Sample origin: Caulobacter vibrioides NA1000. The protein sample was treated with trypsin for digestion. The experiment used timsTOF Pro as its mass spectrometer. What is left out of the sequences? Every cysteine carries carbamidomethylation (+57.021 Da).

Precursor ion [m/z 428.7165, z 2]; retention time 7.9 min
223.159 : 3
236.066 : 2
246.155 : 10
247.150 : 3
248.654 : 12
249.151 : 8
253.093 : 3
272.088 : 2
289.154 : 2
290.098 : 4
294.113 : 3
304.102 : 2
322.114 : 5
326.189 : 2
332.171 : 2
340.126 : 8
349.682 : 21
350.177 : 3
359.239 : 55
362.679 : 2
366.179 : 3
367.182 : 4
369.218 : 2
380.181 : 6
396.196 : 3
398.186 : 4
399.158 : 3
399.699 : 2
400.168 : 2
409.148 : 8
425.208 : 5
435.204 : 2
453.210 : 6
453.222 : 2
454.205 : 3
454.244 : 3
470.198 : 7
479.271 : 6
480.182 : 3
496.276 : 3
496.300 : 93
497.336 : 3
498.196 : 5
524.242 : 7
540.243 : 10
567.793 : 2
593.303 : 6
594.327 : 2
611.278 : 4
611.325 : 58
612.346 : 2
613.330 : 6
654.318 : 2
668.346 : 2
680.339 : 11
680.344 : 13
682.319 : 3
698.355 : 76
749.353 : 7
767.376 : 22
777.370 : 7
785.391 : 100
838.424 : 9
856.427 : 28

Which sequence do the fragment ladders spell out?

The precursor sits at m/z 428.7165 with charge 2+, so the neutral mass is 855.418 Da.

y ladder as read from the C-terminus, with water plus a proton (19.018) as the base:
y2 246.155: +227.137 = perhaps A + R, or L/I + N, or Q + V (order unknown)
y3 359.239: +113.084 = L/I
y4 496.300: +137.061 = H
y5 611.325: +115.025 = D
y6 698.355: +87.030 = S
y7 785.391: +87.036 = S
From the final y ion to the whole peptide (MH+): 71.03 = A

For the b series, read from the N-terminus and start from a proton (1.007):
b(n) 498.196: +497.189 = residues left unassigned
b(n) 611.278: +113.082 = L/I
b(n) 682.319: +71.041 = A
Last b ion to whole peptide (MH+, less water): 156.10 = R

ASSDHLAR is the matched peptide, and its calculated mass is 855.420 Da. Note that the steps do not separate L from I.

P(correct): 99%
Ion assignments: y7 785.391, y4 496.300, y6 698.355, y5 611.325, y3 359.239, precursor 856.427, y7-H2O 767.376, y6++ 349.682, y6-H2O 680.344, y4++ 248.654, y2 246.155, internal SDH 340.126, a5 470.198, y4-NH3 479.271, internal SDHL 453.210, internal SDH-H2O 322.114, b5 498.196, internal SSD 290.098, b6 611.278, internal DH 253.093, internal DHL 366.179, b7 682.319, b5-H2O 480.182, a7 654.318, internal SSD-H2O 272.088